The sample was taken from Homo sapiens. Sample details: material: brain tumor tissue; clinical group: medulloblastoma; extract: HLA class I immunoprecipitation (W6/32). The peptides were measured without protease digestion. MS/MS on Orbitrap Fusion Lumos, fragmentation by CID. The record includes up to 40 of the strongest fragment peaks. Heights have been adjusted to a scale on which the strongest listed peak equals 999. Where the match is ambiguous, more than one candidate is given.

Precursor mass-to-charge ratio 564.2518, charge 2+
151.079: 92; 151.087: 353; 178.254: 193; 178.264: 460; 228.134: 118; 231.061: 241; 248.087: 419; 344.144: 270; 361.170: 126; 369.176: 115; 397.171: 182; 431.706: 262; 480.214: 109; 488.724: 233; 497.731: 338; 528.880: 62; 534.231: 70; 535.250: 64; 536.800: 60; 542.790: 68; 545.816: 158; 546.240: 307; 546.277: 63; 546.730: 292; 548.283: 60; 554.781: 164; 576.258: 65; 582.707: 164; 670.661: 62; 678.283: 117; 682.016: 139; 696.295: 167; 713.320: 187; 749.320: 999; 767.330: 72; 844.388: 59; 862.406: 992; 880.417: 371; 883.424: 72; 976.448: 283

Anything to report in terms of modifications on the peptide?
No modification to report.

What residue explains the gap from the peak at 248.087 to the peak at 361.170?
Spacing 113.083 -> leucine or isoleucine (L/I), residue mass 113.084.

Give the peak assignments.
248.087 = y2 +ND | 361.170 = y3 +L | 576.258 = y6 +SGA | 713.320 = y7 +H | 883.424 = y9 +AV | 696.295 = b7 | 767.330 = b8 +A | 880.417 = b9 +L | 497.731 = b10^2 +N | 231.061 = y2-17 | 344.144 = y3-17 | 397.171 = b4-18 | 534.231 = b5-18 | 678.283 = b7-18 | 749.320 = b8-18 | 862.406 = b9-18 | 431.706 = b9-18^2 | 976.448 = b10-18 | 488.724 = b10-18^2 | 228.134 = LN internal

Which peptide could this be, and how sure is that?
EDAVHSGALND
Conf.: 0.99

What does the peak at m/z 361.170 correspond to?
m/z 361.170: y3, the last 3 residues (LND), charge 1+.

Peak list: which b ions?
b7, b8, b9 and b10.

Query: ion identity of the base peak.
Identity of m/z 749.320: b8-18 - the first 8 residues (EDAVHSGA), charge 1+ after loss of water.

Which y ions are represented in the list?
y2, y3, y6, y7 and y9.